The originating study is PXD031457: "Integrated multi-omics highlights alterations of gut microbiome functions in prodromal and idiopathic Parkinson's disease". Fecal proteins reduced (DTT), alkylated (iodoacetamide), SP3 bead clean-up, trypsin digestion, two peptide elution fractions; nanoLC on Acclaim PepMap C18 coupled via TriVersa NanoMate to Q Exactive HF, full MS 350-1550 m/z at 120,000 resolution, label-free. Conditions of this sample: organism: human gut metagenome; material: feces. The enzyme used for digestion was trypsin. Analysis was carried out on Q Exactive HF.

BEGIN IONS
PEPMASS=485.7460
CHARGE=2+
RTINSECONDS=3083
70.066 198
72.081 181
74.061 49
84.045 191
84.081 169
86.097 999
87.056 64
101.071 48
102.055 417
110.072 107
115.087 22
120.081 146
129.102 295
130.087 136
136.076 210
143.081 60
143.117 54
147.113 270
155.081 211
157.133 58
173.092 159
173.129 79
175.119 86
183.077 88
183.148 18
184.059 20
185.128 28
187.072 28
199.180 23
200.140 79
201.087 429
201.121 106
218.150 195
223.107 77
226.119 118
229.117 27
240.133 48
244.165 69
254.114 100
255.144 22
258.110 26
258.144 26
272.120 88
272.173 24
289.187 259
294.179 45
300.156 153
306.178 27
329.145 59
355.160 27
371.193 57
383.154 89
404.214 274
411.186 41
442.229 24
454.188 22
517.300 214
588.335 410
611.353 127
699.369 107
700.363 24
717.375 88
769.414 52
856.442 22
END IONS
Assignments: 84.045 [a1] | 84.081 [imm. K-NH3] | 86.097 [imm. L/I] | 101.071 [imm. Q] | 102.055 [imm. E] | 115.087 [int. AA-CO] | 129.102 [y1-H2O] | 130.087 [y1-NH3] | 143.081 [int. AA] | 147.113 [y1] | 155.081 [a2] | 157.133 [int. AL-CO] | 173.092 [int. AE-CO] | 183.077 [b2] | 185.128 [int. AL] | 187.072 [int. DA] | 200.140 [y2-H2O] | 201.087 [int. AE] | 201.121 [y2-NH3] | 218.150 [y2] | 226.119 [a3] | 229.117 [int. LD] | 254.114 [b3] | 258.110 [int. DAA] | 272.120 [int. AAE] | 289.187 [y3] | 300.156 [int. ALD] | 355.160 [a4] | 371.193 [int. ALDA] | 383.154 [b4] | 404.214 [y4] | 454.188 [b5] | 517.300 [y5] | 588.335 [y6] | 699.369 [y7-H2O] | 700.363 [y7-H2O iso1] | 717.375 [y7]
Putative peptide: (-17.03)-QAAEALDAAK, probability 99%
Mods: cyclisation to pyroglutamate on the N-terminus | Error: +0.7 ppm | Intensity explained: 76% | Backbone bonds with an ion: 8 of 9 | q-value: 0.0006 | Neutral mass: 969.477 Da